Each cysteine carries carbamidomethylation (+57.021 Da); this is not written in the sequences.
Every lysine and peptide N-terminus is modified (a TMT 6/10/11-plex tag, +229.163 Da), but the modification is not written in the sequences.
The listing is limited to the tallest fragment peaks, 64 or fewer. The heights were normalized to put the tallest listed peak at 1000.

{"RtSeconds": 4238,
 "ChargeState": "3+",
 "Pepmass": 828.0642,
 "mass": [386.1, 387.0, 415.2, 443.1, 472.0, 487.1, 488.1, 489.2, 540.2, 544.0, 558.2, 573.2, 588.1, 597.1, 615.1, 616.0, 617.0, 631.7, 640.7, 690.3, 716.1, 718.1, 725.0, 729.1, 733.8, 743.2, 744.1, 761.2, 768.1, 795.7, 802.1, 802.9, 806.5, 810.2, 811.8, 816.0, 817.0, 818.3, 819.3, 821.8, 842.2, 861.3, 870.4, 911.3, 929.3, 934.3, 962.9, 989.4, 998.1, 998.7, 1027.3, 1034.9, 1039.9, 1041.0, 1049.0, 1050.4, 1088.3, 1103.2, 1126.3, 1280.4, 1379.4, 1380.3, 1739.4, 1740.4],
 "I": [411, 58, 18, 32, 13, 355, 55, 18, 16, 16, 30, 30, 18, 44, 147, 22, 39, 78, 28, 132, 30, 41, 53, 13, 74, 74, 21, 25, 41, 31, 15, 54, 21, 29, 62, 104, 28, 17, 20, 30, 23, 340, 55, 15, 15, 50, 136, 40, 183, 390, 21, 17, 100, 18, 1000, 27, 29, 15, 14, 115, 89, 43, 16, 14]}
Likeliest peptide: GQGPCYDSSVVSSSVQGATPGGR
Assignment confidence: 99%
Mods: only the fixed ones; Formula: C99[13C]4H165N30[15N]O38S; Monoisotopic mass: 2481.1757 Da; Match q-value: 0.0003; Protein match: Envelope polyprotein (env, A0A345IT93); Location: 68-90
Ions assigned: 386.1 -> y4; 387.0 -> y4 isotope; 487.1 -> y5; 488.1 -> y5 isotope; 558.2 -> y6; 597.1 -> y7-H2O; 615.1 -> y7; 616.0 -> y7 isotope; 690.3 -> b11(2+); 733.8 -> b12(2+); 743.2 -> y8; 744.1 -> y8 isotope; 768.1 -> b13-H2O(2+); 795.7 -> y17(2+); 811.8 -> b14-H2O(2+); 842.2 -> y9; 861.3 -> b15-H2O(2+); 870.4 -> b15(2+); 929.3 -> y10; 934.3 -> b16(2+); 962.9 -> b17(2+); 998.7 -> b18(2+); 1039.9 -> b19-H2O(2+); 1049.0 -> b19(2+); 1088.3 -> b20-H2O(2+); 1280.4 -> b10; 1379.4 -> b11; 1380.3 -> b11 isotope

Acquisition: The origin of the sample is Mus musculus. Peptides were produced with trypsin as the protease. Peptides were fragmented with CID. Fragment masses are of low resolution, good to about 0.5 m/z.